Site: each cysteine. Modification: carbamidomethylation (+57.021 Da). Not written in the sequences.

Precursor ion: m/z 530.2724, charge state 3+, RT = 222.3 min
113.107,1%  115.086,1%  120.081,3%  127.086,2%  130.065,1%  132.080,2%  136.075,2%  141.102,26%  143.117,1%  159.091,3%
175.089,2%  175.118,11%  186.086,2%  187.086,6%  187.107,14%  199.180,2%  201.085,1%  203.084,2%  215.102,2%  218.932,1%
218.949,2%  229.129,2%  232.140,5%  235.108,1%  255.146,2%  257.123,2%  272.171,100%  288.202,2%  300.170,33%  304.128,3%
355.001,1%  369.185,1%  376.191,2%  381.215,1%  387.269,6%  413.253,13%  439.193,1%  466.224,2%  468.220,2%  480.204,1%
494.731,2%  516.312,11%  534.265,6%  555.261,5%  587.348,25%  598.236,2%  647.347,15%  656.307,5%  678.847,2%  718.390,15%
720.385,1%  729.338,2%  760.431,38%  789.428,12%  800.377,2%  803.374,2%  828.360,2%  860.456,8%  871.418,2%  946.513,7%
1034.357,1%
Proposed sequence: DVQGSELAAMAEVLR
Chance of being right: 0.99
Other candidates: -
Mods: none; Error: +1.7 ppm; Backbone bonds with an ion: 9 of 14; Precursor neutral mass: 1587.795 Da
Fragment matches:
175.118  y1
288.202  y2
387.269  y3
516.312  y4
587.348  y5
718.390  y6
789.428  y7
860.456  y8
215.102  b2
729.338  b7
800.377  b8
871.418  b9
678.847  y13-H2O(2+)
187.107  a2

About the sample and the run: Experimental condition: organism: Synechococcus; treatment: cyanophage infection. Proteolysis was carried out with trypsin. Note that the data were acquired on Q Exactive with HCD fragmentation.